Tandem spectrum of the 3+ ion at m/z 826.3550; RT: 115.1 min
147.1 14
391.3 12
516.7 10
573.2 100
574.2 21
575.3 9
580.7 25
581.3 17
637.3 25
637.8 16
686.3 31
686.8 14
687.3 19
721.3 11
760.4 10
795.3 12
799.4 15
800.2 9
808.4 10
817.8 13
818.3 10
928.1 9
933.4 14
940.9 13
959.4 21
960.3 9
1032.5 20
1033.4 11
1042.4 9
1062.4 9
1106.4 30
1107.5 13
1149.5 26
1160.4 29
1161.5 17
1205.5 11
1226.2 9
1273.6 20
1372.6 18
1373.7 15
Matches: {"GPDEAIEDGEEGSEDDAEWVVTK": "low"}
Precursor neutral mass: 2476.043 Da
Assigned peaks:
  1106.4 b21-H2O++
  799.4 a8
  147.1 y1
  1062.4 y9

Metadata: The sample under study is from Mus musculus. The digesting enzyme was trypsin. Instrument and fragmentation method: Orbitrap Fusion Lumos, HCD. Fragment masses are of low resolution, good to about 0.5 m/z.